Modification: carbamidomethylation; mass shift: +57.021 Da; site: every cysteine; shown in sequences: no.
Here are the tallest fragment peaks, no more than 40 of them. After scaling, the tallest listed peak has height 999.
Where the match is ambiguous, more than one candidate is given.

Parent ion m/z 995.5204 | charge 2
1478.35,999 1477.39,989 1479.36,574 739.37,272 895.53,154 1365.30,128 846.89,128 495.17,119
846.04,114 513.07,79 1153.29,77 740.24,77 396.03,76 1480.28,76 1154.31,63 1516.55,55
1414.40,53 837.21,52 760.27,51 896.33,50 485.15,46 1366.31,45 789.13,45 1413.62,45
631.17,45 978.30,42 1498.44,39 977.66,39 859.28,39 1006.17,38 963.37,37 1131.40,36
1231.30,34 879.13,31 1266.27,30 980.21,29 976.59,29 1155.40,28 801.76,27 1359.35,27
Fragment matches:
1478.35: y13+ isotope
1477.39: y13+
739.37: y13++
895.53: y17++
495.17: b6-H2O+
846.04: y16++
513.07: b6+
1153.29: y10+
396.03: b5-H2O+
1154.31: y10+ isotope
837.21: b9+
760.27: y7+
485.15: a6+
631.17: y6+
1498.44: b15-NH3+
859.28: y8+
1006.17: y9+
1131.40: b11+
1266.27: y11+
1359.35: b13+
Possible sequences: {"SLVGGVPNLFM[+15.9949]VEGVDNVK": 0.99}
Modifications: oxidation on M11; Formula: C88H144N22O28S; Error: +1.1 ppm; Protein: Pyridoxal phosphate homeostasis protein (KP509_28G039400, A0A8T2RCM5); Residues: 116-134; Order not shown by the fragments: S1-L2, G4-V6, P7-N8, G14-K19

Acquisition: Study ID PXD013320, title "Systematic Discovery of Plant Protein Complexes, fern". The sample material stems from Ceratopteris richardii. Experimental condition: run type: fraction series; material: frond extract; extract: native extract, size exclusion chromatography. Proteins were proteolysed with trypsin. Source instrument: Orbitrap Fusion. Expect fragment mass errors of up to 0.5 m/z.